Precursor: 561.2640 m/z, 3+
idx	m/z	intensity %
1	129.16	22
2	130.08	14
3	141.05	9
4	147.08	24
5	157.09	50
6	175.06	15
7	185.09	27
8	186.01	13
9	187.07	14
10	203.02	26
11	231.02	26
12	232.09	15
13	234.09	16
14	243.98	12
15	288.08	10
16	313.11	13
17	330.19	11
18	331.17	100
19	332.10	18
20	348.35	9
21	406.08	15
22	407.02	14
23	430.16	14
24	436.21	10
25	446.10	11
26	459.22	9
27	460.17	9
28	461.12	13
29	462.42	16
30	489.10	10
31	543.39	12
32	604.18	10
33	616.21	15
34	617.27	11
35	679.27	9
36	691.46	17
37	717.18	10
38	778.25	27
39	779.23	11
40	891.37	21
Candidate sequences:
#1 ALEM(+15.99)M(+15.99)AGQTTDAVPSK (0.99)
Modified residues: oxidation on M4 and oxidation on M5 | Theoretical neutral mass: 1680.7699 Da | Bond coverage: 9 of 15 | Observed mass: 1680.770 Da | Stretches of unproven order: A1-L2, E3-M4, M5-A6, G7-T9, D11-A12
Explained peaks: y1 (147.08), a2 (157.09), b2 (185.09), y2 (234.09), y3-H2O (313.11), y3 (331.17), y4 (430.16), b4 (461.12), y6 (616.21), b6 (679.27), y7 (717.18)

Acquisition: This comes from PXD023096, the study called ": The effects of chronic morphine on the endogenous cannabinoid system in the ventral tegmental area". Sample organism: Rattus norvegicus. Ventral tegmental area tissue was lysed in RIPA buffer; 100 µg protein was run on SDS-PAGE, each lane cut into 7 slices, in-gel trypsin digested and C18 desalted. NanoLC-ESI-MS/MS in positive mode on an Orbitrap Fusion Lumos; label-free quantification in Progenesis QI. Sample conditions: strain: Sprague Dawley; material: ventral tegmental area tissue; extract: RIPA lysate, SDS-PAGE in-gel trypsin digest. Source instrument: Orbitrap Fusion Lumos. MS2 resolution: low (0.5 m/z tolerance).